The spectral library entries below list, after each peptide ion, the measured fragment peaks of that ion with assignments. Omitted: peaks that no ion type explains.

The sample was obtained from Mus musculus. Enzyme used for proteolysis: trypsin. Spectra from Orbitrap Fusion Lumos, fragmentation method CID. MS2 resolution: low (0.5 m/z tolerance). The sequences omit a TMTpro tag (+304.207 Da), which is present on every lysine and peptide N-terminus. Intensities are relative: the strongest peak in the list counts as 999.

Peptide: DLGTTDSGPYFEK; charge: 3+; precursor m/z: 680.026
364.25[40] "y3²⁺"
445.15[46] "b6-H2O²⁺"
451.19[586] "y1"
452.13[102] "y1 M+1"
494.25[490] "y5²⁺"
517.18[66] "b8-H2O²⁺"
522.81[217] "y6²⁺"
574.73[98] "b9²⁺"
580.31[781] "y2"
581.30[121] "y2 M+1"
623.69[72] "y8²⁺"
647.36[198] "b10-H2O²⁺"
656.47[392] "b10²⁺"
691.34[55] "b4"
720.97[192] "b11-H2O²⁺"
727.37[256] "y3"
730.04[999] "b11²⁺"
785.44[115] "b12-H2O²⁺"
794.24[505] "b12²⁺"
907.46[140] "b6"
987.45[63] "y5"
994.42[104] "b7"
995.45[66] "b7 M+1"
1051.53[287] "b8"
1052.45[80] "b8 M+1"
1311.66[46] "b10"
Certainty: secure

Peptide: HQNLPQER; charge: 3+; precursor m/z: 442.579
175.09[28] "y1"
265.21[112] "y4²⁺"
285.68[221] "b2²⁺"
304.12[22] "y2"
342.57[815] "b3²⁺"
399.26[841] "b4²⁺"
414.21[292] "a1 or y3-H2O"
433.72[386] "y7-H2O²⁺"
436.83[796] "precursor-H2O³⁺"
529.23[999] "y4"
530.20[179] "y4 M+1"
570.26[23] "b2"
642.30[141] "y5"
643.36[22] "y5 M+1"
756.31[154] "y6"
757.28[36] "y6 M+1"
797.46[42] "b4"
Certainty: secure

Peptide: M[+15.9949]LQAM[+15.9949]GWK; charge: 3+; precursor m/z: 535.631
382.76[421] "b4²⁺"
421.13[135] "y4²⁺"
451.22[999] "y1"
529.64[205] "precursor-H2O³⁺"
568.82[248] "b7-H2O²⁺ or y7-NH3²⁺"
577.81[636] "b7²⁺ or y7²⁺"
693.30[193] "b3"
764.31[272] "b4"
765.32[67] "b4 M+1"
841.45[186] "y4"
Certainty: secure

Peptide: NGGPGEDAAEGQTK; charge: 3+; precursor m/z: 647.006
419.18[53] "b1"
451.16[471] "y1"
452.07[64] "y1 M+1"
466.08[56] "b7²⁺"
501.63[301] "b8²⁺"
533.09[99] "b3"
537.11[338] "b9²⁺"
552.20[408] "y2"
562.16[56] "y8²⁺"
592.81[109] "b10-H2O²⁺"
601.58[301] "b10²⁺"
630.23[207] "b4"
640.87[348] "precursor-H2O³⁺"
662.19[41] "y3-H2O"
680.32[66] "y3"
685.23[99] "b12-H2O²⁺"
719.28[167] "y4-H2O"
735.72[123] "b13-H2O²⁺"
737.26[170] "y4"
744.84[999] "b13²⁺"
816.38[75] "b6"
848.37[45] "y5-H2O"
866.33[38] "y5"
931.21[44] "b7"
1002.34[105] "b8"
1073.39[132] "b9"
1202.36[70] "b10"
1259.32[40] "b11"
Certainty: secure

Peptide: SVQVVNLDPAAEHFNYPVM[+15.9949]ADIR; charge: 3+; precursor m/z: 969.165
288.22[95] "y2"
491.29[30] "b2"
619.34[64] "b3"
690.31[104] "y11²⁺"
718.51[100] "b4"
719.61[24] "b4 M+1"
790.05[31] "y13²⁺"
817.56[306] "b5 or y7"
833.28[190] "b13²⁺"
874.28[999] "y15²⁺"
906.73[142] "b14²⁺"
931.76[130] "y16²⁺"
980.53[54] "y8"
1094.57[130] "y9"
1095.69[74] "y9 M+1"
1159.67[755] "b8"
1160.82[345] "b8 M+1"
1216.88[27] "b19²⁺"
1241.59[95] "y10"
1242.57[78] "y10 M+1"
1310.14[540] "b21²⁺"
1327.79[22] "b10"
1378.74[51] "y11"
1379.76[39] "y11 M+1"
1398.83[22] "b11"
1507.80[25] "y12"
1527.98[70] "b12"
1528.96[43] "b12 M+1"
1746.87[35] "y15"
1747.80[40] "y15 M+1"
Certainty: secure

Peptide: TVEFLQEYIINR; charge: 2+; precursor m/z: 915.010
406.18[174] "b1"
634.33[321] "b3"
678.36[374] "y5"
781.47[357] "b4"
906.17[999] "precursor-H2O²⁺"
935.46[271] "y7"
1048.59[189] "y8"
1151.62[363] "b7"
1195.75[545] "y9"
1314.74[251] "b8"
1324.84[463] "y10"
1423.89[413] "y11"
1427.80[162] "b9"
1654.98[95] "b11"
Certainty: secure